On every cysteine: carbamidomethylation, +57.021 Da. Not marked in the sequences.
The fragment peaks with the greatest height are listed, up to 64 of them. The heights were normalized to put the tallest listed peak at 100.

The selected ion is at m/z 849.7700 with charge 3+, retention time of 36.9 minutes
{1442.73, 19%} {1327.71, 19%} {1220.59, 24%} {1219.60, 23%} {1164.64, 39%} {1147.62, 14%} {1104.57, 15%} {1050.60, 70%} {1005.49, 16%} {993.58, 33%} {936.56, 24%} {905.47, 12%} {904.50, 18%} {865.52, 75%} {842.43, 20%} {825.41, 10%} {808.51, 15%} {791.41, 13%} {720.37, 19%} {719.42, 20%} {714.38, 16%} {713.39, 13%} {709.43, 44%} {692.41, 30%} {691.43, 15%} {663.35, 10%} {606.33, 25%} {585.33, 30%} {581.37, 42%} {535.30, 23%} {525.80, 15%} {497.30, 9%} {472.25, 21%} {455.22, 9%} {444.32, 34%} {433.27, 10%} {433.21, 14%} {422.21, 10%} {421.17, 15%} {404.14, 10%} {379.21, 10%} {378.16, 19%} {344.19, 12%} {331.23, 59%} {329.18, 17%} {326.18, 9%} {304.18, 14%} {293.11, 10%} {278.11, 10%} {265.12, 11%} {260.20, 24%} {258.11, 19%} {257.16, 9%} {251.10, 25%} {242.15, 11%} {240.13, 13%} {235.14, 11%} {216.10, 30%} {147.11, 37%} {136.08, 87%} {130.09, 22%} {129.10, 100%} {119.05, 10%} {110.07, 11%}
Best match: KKSQIQ(deam)EYVDYNGGAGVQHIALK
Confidence: 0.40
Alternative assignments: KKSQ(deam)IQEYVDYNGGAGVQHIALK (0.35); KKSQIQEYVDYNGGAGVQHIALK selected as M+1 (0.15)
Protein: 4-hydroxyphenylpyruvate dioxygenase (HPD, P32754) | Location: 248-270 | Taxon: Homo sapiens | Neutral mass: 2546.288 Da
Interpreted peaks, assuming the first:
129.10  b2²⁺
136.08  immonium Y
865.52  y8
1050.60  y11
331.23  y3
709.43  y6
581.37  y5
1164.64  y12
147.11  y1
444.32  y4
993.58  y10
216.10  internal SQ
692.41  y6-NH3
936.56  y9
260.20  y2
130.09  y1-NH3
1327.71  y13
1442.73  y14
378.16  internal YVD
329.18  internal SQI
525.80  y11²⁺
808.51  y7
1147.62  y12-NH3
344.19  internal KSQ
110.07  immonium H
265.12  internal EY-CO
242.15  internal QI
293.11  internal EY
433.27  y8²⁺
422.21  internal GVQH
379.21  internal QHI
278.11  internal YN
497.30  y10²⁺
326.18  internal KSQ-H2O

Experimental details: Origin (species): Homo sapiens. The sample was digested using trypsin. Fragmented by HCD.